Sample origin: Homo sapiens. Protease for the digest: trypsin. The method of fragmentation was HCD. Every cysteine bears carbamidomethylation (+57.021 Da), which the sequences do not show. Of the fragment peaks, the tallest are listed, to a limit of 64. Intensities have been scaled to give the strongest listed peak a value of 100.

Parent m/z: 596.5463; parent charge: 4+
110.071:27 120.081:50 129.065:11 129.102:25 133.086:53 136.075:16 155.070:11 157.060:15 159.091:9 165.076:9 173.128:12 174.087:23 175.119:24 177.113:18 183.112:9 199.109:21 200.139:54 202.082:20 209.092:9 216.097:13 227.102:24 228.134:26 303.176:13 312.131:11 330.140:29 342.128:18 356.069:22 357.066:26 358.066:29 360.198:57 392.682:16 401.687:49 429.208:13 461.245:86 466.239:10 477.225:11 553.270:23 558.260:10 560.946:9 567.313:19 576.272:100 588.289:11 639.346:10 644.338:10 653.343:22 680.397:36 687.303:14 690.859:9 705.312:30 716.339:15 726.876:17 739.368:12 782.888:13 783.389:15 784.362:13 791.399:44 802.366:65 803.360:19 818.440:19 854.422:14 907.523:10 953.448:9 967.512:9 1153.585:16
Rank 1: NSQVWLGRHNLFEPEDTGQR (0.99)
Elemental formula: C103H155N33O33
Calculated monoisotopic mass: 2382.1465 Da
Error: +4.0 ppm
Intensity explained: 66%
Source protein: Kallikrein-2 (KLK2, P20151)
Position in protein: 70-89
Order not fixed by the main ion series: N1-S2, W5-L11
Fragment annotation:
y1 175.119
y2 303.176
y3 360.198
y4 461.245
y5 576.272
y6 705.312
y7 802.366
y7^2 401.687
b2 202.082
b3 330.140
b4 429.208
b11^2 653.343
b12^2 726.876
b13^2 791.399
y5-H2O 558.260
y6-H2O 687.303
y7-H2O 784.362
y7-H2O^2 392.682
b3-H2O 312.131
b10-NH3^2 588.289
b11-H2O^2 644.338
b13-NH3^2 782.888
b16-NH3^2 953.448
a2 174.087
internal EP-CO 199.109
internal QV-CO 200.139
internal EP-H2O 209.092
internal SQ 216.097
internal EP 227.102
internal QV 228.134
internal PED 342.128
immonium H 110.071
immonium F 120.081
immonium W 159.091
b13-NH3^2+i 783.389